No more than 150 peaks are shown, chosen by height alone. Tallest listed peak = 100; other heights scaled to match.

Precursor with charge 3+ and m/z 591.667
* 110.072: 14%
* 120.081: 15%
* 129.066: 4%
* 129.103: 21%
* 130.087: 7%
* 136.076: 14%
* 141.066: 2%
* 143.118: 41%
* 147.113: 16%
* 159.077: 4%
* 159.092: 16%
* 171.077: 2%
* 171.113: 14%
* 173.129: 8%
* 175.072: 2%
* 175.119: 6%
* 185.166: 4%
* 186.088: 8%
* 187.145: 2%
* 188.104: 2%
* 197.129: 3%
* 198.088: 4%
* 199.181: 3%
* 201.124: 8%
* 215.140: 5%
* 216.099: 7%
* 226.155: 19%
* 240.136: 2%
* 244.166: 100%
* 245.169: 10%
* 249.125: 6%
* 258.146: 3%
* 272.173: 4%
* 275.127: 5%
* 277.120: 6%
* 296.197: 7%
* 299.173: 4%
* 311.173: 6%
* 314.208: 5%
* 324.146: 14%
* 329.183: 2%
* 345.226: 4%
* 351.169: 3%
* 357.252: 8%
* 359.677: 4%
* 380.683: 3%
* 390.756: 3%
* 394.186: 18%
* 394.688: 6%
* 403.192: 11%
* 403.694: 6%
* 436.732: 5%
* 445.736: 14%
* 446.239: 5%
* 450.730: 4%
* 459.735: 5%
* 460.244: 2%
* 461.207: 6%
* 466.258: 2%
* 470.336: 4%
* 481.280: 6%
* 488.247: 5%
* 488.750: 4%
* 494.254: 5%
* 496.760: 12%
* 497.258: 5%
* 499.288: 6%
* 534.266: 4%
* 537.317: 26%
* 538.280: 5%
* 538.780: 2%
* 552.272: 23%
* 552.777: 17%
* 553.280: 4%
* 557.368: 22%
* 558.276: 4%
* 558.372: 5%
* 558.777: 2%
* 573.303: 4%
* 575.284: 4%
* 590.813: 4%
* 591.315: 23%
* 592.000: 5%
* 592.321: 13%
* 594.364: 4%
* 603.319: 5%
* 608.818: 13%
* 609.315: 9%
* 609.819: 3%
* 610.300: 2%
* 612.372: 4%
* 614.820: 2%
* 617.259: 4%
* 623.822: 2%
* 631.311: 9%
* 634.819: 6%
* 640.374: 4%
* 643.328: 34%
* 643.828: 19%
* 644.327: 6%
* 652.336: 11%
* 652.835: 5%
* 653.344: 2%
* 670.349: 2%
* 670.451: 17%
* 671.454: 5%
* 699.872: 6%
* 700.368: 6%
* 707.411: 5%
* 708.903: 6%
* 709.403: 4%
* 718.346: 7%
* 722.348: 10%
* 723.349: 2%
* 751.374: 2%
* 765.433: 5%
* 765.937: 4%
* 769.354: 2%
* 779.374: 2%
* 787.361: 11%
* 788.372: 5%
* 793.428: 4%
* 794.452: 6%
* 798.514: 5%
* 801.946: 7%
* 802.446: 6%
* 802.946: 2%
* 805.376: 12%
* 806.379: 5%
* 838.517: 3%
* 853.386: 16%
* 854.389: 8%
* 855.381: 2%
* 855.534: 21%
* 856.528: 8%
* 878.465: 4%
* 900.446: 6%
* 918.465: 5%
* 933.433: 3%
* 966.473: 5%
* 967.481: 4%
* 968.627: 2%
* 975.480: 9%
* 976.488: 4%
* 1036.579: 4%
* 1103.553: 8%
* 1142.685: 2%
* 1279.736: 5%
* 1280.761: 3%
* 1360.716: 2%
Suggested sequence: AVWHHSSIGQLSLIPK 0.99
Formula: C82H129N23O21
Theoretical neutral mass: 1771.9733 Da
Intensity explained: 67%
Taxon: Homo sapiens
Order taken from the database: A1-V2
Peaks accounted for:
mz,ion
147.113,y1
244.166,y2
357.252,y3
470.336,y4
557.368,y5
670.451,y6
798.514,y7
855.534,y8
968.627,y9
1142.685,y11
1279.736,y12
640.374,y12++
708.903,y13++
801.946,y14++
171.113,b2
494.254,b4
631.311,b5
718.346,b6
359.677,b6++
805.376,b7
403.192,b7++
918.465,b8
459.735,b8++
975.480,b9
488.247,b9++
1103.553,b10
552.272,b10++
608.818,b11++
652.336,b12++
129.103,y1-H2O
130.087,y1-NH3
226.155,y2-H2O
390.756,y7-H2O++
838.517,y8-NH3
793.428,y14-NH3++
787.361,b7-H2O
394.186,b7-H2O++
900.446,b8-H2O
450.730,b8-H2O++
643.328,b12-H2O++
699.872,b13-H2O++
143.118,a2
466.258,a4
603.319,a5
173.129,int SI-CO
175.072,int SS
186.088,int GQ
201.124,int SI
240.136,int SIG-H2O
258.146,int SIG
275.127,int HH
296.197,int LSL-H2O
299.173,int IGQ
311.173,int QLS-H2O
314.208,int LSL
324.146,int WH
329.183,int QLS
461.207,int WHH
110.072,imm H
159.092,imm W
245.169,y2 isotope
394.688,b7-H2O++ isotope
403.694,b7++ isotope
488.750,b9++ isotope
552.777,b10++ isotope
553.280,b10++ 2nd isotope
558.372,y5 isotope
609.315,b11++ isotope
609.819,b11++ 2nd isotope
643.828,b12-H2O++ isotope
644.327,b12-H2O++ 2nd isotope
652.835,b12++ isotope
671.454,y6 isotope
700.368,b13-H2O++ isotope
709.403,y13++ isotope
802.446,y14++ isotope
802.946,y14++ 2nd isotope
806.379,b7 isotope
976.488,b9 isotope

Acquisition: In terms of species, the sample is from Homo sapiens. The technique used to fragment the peptides was HCD.